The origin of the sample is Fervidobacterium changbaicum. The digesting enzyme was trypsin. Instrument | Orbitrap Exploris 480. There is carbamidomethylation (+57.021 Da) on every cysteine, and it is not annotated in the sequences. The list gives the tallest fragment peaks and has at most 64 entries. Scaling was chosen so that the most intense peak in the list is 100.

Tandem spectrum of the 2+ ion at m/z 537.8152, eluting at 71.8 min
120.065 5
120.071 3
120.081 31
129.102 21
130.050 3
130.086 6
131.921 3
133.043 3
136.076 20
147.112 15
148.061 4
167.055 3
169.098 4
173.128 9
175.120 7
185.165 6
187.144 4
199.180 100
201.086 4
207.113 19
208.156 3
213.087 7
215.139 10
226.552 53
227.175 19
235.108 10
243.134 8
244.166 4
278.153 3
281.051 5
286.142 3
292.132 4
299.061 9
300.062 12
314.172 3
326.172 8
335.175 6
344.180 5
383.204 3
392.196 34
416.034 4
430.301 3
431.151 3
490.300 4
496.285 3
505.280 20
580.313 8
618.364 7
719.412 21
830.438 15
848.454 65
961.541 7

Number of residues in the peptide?
The peptide is 10 residues long.

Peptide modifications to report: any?
No modification to report.

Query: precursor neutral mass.
Take the m/z, subtract 1.00728, multiply what remains by 2, and you get 1073.616 Da.

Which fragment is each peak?
* 147.112 = y1 +K
* 278.153 = y2 +M
* 335.175 = y3 +G
* 392.196 = y4 +G
* 505.280 = y5 +I
* 618.364 = y6 +L
* 719.412 = y7 +T
* 848.454 = y8 +E
* 961.541 = y9 +I
* 227.175 = b2 +LI
* 129.102 = y1-H2O
* 130.086 = y1-NH3
* 830.438 = y8-H2O
* 199.180 = a2
* 187.144 = internal-TL-CO
* 215.139 = internal-TL
* 243.134 = internal-IE
* 326.172 = internal-IET-H2O
* 344.180 = internal-IET

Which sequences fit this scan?
1) LIETLIGGMK, 0.99

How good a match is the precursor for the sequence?
m/z (calc) = 537.8150; error = +0.4 ppm.

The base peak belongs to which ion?
That's a2 at m/z 199.180, in other words the first 2 residues (LI), charge 1+, minus CO.

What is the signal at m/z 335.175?
The ion y3 accounts for m/z 335.175: the last 3 residues (GMK), charge 1+.

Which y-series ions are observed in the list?
y1, y2, y3, y4, y5, y6, y7, y8 and y9.